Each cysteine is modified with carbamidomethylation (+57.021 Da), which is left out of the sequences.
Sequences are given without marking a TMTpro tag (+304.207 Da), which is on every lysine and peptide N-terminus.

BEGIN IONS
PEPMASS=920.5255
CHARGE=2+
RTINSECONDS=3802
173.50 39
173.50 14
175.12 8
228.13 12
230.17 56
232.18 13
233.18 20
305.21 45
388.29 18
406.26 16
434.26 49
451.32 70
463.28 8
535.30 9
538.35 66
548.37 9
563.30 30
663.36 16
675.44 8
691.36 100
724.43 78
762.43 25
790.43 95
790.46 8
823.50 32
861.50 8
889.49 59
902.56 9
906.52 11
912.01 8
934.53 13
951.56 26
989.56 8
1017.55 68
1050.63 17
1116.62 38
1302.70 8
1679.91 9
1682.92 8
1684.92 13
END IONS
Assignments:
m/z 451.32: y1 +K
m/z 538.35: y2 +S
m/z 724.43: y3 +W
m/z 823.50: y4 +V
m/z 951.56: y5 +Q
m/z 1050.63: y6 +V
m/z 434.26: b1 +E
m/z 563.30: b2 +E
m/z 691.36: b3 +Q
m/z 790.43: b4 +V
m/z 889.49: b5 +V
m/z 1017.55: b6 +Q
m/z 1116.62: b7 +V
m/z 1302.70: b8 +W
m/z 934.53: y5-NH3
m/z 406.26: a1
m/z 535.30: a2
m/z 663.36: a3
m/z 762.43: a4
m/z 861.50: a5
m/z 989.56: a6
m/z 912.01: precursor-NH3²⁺
m/z 228.13: int. QV
m/z 305.21: intact tag
Plausible peptides:
  EEQVVQVWSK (high)
PTMs: only the fixed ones
Formula: C71[13C]14H136N16[15N]4O24
Calculated mass: 1839.0387 Da
Share of listed intensity explained: 78%
Bond coverage: 9 of 9
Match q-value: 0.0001
Protein's organism: Rattus norvegicus
Neutral mass: 1839.036 Da

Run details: The sample comes from Rattus norvegicus. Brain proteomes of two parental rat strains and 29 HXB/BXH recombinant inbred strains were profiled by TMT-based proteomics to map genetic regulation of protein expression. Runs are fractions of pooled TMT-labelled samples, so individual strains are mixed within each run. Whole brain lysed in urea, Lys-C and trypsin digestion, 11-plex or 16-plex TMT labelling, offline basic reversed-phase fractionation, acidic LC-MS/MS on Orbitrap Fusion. The sample: material: whole brain. Protein cleavage by trypsin. Acquired on Orbitrap Fusion with HCD.